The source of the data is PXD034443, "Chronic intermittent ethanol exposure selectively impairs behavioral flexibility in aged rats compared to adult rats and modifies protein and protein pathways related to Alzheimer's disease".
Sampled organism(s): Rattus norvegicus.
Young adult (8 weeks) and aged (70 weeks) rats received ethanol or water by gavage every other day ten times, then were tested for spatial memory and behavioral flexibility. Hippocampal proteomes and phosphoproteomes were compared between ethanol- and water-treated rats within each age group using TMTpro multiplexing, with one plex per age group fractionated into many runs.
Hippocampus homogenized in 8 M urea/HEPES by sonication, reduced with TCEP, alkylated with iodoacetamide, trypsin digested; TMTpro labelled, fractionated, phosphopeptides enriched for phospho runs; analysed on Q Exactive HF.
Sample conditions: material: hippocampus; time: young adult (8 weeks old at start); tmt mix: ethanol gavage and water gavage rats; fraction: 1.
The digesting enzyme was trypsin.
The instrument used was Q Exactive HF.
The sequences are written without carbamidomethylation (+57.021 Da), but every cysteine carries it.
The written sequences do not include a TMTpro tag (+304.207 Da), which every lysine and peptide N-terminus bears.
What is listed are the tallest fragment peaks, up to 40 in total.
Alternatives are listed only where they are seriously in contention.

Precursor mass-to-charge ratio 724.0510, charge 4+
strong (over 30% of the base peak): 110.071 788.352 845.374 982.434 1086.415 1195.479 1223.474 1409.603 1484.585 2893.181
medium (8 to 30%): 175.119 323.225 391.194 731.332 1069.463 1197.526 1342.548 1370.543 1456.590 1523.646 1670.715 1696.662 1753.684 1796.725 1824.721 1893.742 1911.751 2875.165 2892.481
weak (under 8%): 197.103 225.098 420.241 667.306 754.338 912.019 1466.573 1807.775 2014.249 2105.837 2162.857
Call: DCSSCGDHFNPDGASHGGPQDTDR (prob. 0.99)
Modified residues: only the fixed ones; Error: +0.0 ppm; Matched intensity: 95%; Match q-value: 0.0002; Precursor neutral mass: 2892.175 Da
Fragment assignments: 110.071 imm H, 175.119 y1, 197.103 internal SH-CO, 225.098 internal SH, 391.194 y3, 420.241 b1, 667.306 b3, 731.332 y6, 754.338 b4, 788.352 y7, 845.374 y8, 982.434 y9, 1069.463 y10, 1086.415 b7, 1195.479 a8, 1197.526 y12, 1223.474 b8, 1342.548 a9, 1370.543 b9, 1409.603 y14, 1456.590 a10, 1466.573 b10-H2O, 1484.585 b10, 1523.646 y15, 1670.715 y16, 1696.662 b12, 1753.684 b13, 1796.725 a14, 1807.775 y17, 1824.721 b14, 1893.742 b15-H2O, 1911.751 b15, 2105.837 b17, 2162.857 b18, 2893.181 prec